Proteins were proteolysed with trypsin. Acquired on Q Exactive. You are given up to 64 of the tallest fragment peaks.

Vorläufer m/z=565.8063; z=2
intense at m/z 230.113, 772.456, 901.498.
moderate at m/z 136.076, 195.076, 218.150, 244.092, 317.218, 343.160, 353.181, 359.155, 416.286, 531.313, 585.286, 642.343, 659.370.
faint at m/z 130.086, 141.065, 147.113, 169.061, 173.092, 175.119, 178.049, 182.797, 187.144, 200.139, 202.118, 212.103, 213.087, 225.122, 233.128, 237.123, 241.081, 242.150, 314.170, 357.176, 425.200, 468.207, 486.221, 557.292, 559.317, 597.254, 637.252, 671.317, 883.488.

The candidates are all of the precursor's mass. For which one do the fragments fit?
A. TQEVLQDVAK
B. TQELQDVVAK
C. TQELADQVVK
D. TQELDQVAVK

Best fit: B

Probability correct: 99%
Peak annotations: y_1-NH3 = 130.086 | y_1 = 147.113 | y_2-H2O = 200.139 | a_2 = 202.118 | b_2-H2O = 212.103 | b_2-NH3 = 213.087 | y_2 = 218.150 | b_2 = 230.113 | int. LQ = 242.150 | int. QD = 244.092 | int. DVV = 314.170 | y_3 = 317.218 | int. QDV = 343.160 | int. LQD = 357.176 | b_3 = 359.155 | y_4 = 416.286 | int. ELQD = 486.221 | y_5 = 531.313 | parent-NH3²⁺ = 557.292 | y_6-NH3 = 642.343 | y_6 = 659.370 | y_7 = 772.456 | y_8-H2O = 883.488 | y_8 = 901.498